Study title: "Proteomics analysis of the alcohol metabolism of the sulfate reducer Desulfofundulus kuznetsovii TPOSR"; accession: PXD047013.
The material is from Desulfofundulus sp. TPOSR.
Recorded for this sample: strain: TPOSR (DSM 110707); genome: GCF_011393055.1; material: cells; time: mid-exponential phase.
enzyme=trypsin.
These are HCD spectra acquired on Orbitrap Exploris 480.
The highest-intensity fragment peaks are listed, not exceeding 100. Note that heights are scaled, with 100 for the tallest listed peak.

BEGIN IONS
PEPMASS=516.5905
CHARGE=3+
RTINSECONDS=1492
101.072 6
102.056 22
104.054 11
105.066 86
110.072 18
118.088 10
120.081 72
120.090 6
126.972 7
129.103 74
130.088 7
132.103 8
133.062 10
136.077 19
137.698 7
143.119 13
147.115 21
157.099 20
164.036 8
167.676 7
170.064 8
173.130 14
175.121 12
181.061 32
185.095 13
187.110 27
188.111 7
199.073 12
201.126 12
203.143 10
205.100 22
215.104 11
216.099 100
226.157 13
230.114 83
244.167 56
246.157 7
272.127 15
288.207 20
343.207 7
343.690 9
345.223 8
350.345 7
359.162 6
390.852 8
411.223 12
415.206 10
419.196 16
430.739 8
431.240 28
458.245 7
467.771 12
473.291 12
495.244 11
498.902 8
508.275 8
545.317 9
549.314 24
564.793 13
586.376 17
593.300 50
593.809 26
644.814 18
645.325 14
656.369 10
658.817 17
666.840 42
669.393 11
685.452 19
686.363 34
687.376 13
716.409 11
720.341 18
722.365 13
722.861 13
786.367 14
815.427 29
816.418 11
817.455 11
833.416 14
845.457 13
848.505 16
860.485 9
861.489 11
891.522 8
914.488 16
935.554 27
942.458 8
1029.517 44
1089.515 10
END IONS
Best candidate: SQFGVDVEHGFTPK
Estimated confidence: 99%
Modifications: none
Elemental formula: C70H102N18O22
Mass error: +5.2 ppm
Backbone bonds with an ion: 11 of 13
Order not fixed by the main ion series: S1-Q2, G10-F11
Peak identities:
101.072 → Imm-Q
102.056 → Imm-E
110.072 → Imm-H
120.081 → Imm-F
129.103 → y(1)-H2O
130.088 → y(1)-NH3
147.115 → y(1)
199.073 → b(2)-NH3
216.099 → b(2)
226.157 → y(2)-H2O
244.167 → y(2)
272.127 → internal-GVD
343.690 → y(6)++
345.223 → y(3)
419.196 → internal-FGVD
549.314 → y(5)
564.793 → y(10)++
593.300 → y(11)++
666.840 → y(12)++
686.363 → y(6)
722.365 → y(13)-NH3++
722.861 → y(13)-NH3++ iso1
815.427 → y(7)
914.488 → y(8)
1029.517 → y(9)